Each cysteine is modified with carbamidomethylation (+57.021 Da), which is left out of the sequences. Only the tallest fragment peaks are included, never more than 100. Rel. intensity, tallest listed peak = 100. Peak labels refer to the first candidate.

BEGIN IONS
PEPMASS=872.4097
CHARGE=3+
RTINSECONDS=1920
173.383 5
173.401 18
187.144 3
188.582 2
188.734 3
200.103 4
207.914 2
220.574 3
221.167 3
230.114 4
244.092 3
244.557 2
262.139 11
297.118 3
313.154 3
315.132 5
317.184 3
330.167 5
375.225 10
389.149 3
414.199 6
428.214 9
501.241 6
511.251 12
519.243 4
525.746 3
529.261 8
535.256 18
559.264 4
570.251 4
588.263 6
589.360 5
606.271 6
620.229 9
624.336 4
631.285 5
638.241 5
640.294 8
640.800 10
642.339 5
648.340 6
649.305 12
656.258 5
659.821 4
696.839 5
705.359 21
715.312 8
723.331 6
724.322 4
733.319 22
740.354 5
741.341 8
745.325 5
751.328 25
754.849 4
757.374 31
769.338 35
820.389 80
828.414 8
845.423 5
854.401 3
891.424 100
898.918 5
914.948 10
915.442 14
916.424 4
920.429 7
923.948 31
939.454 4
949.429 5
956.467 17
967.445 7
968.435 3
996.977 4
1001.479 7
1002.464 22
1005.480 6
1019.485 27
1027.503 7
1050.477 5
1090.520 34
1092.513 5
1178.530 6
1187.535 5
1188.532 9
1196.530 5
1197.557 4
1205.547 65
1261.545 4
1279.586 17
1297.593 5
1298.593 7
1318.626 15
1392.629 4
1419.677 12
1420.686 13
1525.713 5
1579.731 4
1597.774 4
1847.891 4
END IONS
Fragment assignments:
200.103  int(AQ)
230.114  int(TQ)
244.092  int(AN[+0.9840]G)
262.139  y_2
315.132  int(DAQ)
330.167  int(TLD)
375.225  y_3
389.149  int(CLD)
414.199  b_5-H2O
428.214  int(PTTQ)
501.241  y_9-H2O++
519.243  b_6
529.261  int(PTTQT)
535.256  y_4
588.263  b_7-H2O
606.271  b_7
648.340  y_5
659.821  y_12++
705.359  y_6
741.341  a_8
751.328  b_8-H2O
769.338  b_8
820.389  y_7
891.424  y_8
914.948  y_17-H2O++
915.442  y_17-NH3++
923.948  y_17++
949.429  b_10-H2O
967.445  b_10
1001.479  y_9-H2O
1002.464  y_9-NH3
1005.480  y_18++
1019.485  y_9
1050.477  b_11-H2O
1090.520  y_10
1092.513  y_20++
1178.530  b_12-H2O
1187.535  y_11-H2O
1188.532  y_11-NH3
1205.547  y_11
1279.586  b_13-H2O
1297.593  b_13
1298.593  b_13 isotope
1318.626  y_12
1419.677  y_13
1420.686  y_13 isotope
1525.713  b_15
Top candidate: LSGSSSSYPTTQTLDAQAN[+0.9840]GLCLDK
Assignment confidence: firm, 99%
Monoisotopic mass: 2614.2068 Da
Explained intensity: 69%
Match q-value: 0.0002
Species: Ferrimicrobium acidiphilum
Observed mass: 2614.207 Da
Stretches of unproven order: L1-S5, P9-T10, T11-Q12, D24-K25

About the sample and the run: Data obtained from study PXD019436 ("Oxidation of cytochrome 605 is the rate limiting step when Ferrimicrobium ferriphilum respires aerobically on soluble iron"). organism=Ferrimicrobium acidiphilum DSM 19497. Conditions of this sample: run type: fraction series; strain: DSM 19497; material: cells; fraction: basic reverse phase fraction 07. The protease here was trypsin. Mass spectrometer Orbitrap Fusion, fragmentation HCD.